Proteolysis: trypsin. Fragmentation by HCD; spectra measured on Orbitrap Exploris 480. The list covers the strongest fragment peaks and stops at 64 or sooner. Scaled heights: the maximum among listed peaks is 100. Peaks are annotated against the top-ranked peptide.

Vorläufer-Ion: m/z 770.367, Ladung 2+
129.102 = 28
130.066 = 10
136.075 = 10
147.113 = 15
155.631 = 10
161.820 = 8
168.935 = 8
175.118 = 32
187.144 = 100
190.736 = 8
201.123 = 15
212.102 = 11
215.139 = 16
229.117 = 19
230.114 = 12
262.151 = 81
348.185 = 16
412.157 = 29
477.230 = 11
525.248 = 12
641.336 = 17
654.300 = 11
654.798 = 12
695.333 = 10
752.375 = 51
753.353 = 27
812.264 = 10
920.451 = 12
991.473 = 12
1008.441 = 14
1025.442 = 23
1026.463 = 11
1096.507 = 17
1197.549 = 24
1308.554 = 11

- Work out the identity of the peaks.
  - 147.113: y1
- 348.185: y3
- 477.230: y4
- 695.333: y6
- 1025.442: y9
- 1096.507: y10
- 1197.549: y11
- 215.139: b2
- 129.102: y1-H2O
- 1008.441: y9-NH3
- 1308.554: y12-NH3
- 654.300: y12-H2O++
- 654.798: y12-NH3++
- 187.144: a2

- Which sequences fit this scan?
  {"TIQTATNDFAESNK": "99%"}

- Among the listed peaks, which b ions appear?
  b2.

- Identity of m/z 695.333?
  m/z 695.333 is due to y6, that is, the last 6 residues (FAESNK), charge 1+.

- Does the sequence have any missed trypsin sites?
  The peptide contains none.

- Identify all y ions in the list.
  y1, y3, y4, y6, y9, y10 and y11.